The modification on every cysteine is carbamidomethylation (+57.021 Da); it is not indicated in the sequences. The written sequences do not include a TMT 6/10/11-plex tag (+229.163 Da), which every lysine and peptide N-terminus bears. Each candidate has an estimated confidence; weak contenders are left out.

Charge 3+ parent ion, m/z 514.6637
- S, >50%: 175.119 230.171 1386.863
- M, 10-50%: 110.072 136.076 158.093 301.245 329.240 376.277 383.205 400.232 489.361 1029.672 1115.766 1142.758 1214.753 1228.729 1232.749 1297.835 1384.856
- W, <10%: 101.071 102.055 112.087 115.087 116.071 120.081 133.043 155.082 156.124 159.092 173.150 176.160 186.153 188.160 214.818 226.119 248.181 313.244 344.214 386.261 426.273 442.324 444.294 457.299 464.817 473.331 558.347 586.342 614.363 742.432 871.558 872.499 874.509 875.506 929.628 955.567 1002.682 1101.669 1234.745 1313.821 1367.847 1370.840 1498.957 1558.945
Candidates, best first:
#1 VIKETLPGAR - near certain, 99%
Modified residues: only the fixed ones
Molecular formula: C64[13C]8H126N16[15N]2O18
Mass error: -0.9 ppm
Backbone bonds with an ion: 6 of 9
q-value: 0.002
Taxon: Homo sapiens
Annotation: [(175.119, "y1"), (400.232, "y4"), (614.363, "y6"), (329.240, "b1"), (442.324, "b2"), (464.817, "b4^2+"), (1029.672, "b5"), (1142.758, "b6"), (158.093, "y1-NH3"), (383.205, "y4-NH3"), (301.245, "a1"), (226.119, "PGA internal"), (102.055, "imm. E"), (112.087, "imm. R-NH3"), (230.171, "cleaved tag")]

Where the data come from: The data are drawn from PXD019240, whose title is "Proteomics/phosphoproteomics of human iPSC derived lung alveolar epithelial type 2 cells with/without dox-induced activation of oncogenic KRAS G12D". organism=Homo sapiens. Recorded for this sample: strain: iPSC line with NKX2-1 GFP and SFTPC tdTomato reporters; material: iPSC-derived alveolar epithelial type 2 cells; genotype: doxycycline-inducible KRAS G12D in AAVS1; extract: whole proteome; tmt mix: doxycycline vs vehicle. The digesting enzyme was trypsin. The experiment used Q Exactive HF-X as its mass spectrometer. The peak lists were processed by MaxQuant, which moves fragments of known charge to their 1+ m/z.